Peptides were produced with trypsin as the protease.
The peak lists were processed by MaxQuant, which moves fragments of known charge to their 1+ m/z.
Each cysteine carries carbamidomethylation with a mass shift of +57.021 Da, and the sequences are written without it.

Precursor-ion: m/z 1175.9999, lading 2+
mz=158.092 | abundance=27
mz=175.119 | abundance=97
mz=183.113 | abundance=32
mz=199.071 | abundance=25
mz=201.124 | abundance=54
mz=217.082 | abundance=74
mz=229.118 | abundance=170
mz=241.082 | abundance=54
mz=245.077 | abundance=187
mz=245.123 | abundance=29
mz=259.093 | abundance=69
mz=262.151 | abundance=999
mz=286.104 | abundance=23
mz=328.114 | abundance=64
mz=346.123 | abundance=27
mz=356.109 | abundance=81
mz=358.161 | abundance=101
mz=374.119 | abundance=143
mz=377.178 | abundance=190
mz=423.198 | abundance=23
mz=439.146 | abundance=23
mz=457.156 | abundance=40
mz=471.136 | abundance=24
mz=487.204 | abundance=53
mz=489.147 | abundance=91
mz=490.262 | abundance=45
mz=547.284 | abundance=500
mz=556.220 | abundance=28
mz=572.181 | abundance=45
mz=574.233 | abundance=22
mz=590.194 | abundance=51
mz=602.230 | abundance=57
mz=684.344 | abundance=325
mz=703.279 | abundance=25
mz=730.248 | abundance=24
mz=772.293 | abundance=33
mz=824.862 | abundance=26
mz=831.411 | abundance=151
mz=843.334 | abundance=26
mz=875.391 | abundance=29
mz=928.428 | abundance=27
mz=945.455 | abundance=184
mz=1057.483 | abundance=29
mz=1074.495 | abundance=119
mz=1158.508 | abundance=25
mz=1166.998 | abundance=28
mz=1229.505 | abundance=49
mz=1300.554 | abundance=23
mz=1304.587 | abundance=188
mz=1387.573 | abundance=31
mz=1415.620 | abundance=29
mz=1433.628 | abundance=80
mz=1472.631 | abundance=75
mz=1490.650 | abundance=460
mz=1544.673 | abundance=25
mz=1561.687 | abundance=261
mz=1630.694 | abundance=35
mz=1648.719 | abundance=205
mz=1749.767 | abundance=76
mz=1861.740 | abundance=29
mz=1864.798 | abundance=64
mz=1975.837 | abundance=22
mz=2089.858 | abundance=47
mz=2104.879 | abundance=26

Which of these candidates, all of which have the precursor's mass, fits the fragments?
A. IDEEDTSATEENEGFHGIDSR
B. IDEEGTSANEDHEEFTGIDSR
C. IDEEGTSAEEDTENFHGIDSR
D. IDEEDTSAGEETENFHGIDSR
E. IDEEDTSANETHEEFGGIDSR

D = IDEEDTSAGEETENFHGIDSR. b and y ions matched: 21 for A, 11 for B, 15 for C, 25 for D and 19 for E.

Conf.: 99%
Identified fragments:
175.119 y(1)+
262.151 y(2)+
377.178 y(3)+
490.262 y(4)+
547.284 y(5)+
684.344 y(6)+
831.411 y(7)+
945.455 y(8)+
1074.495 y(9)+
1304.587 y(11)+
1433.628 y(12)+
1490.650 y(13)+
1561.687 y(14)+
1648.719 y(15)+
824.862 y(15)++
1749.767 y(16)+
875.391 y(16)++
1864.798 y(17)+
229.118 b(2)+
358.161 b(3)+
487.204 b(4)+
602.230 b(5)+
703.279 b(6)+
1861.740 b(17)+
2089.858 b(19)+
158.092 y(1)-NH3+
245.123 y(2)-NH3+
928.428 y(8)-NH3+
1158.508 y(10)-NH3+
1415.620 y(12)-H2O+
1472.631 y(13)-H2O+
1544.673 y(14)-NH3+
1975.837 y(18)-H2O+
2104.879 y(19)-H2O+
772.293 b(7)-H2O+
843.334 b(8)-H2O+
201.124 a(2)+
574.233 a(5)+
1166.998 precursor-H2O++
199.071 int(DT-H2O)
217.082 int(DT)
241.082 int(EE-H2O)
245.077 int(DE)
259.093 int(EE)
328.114 int(EDT-H2O)
346.123 int(EDT)
356.109 int(DEE-H2O)
374.119 int(DEE)
423.198 int(HGID)
489.147 int(DEED)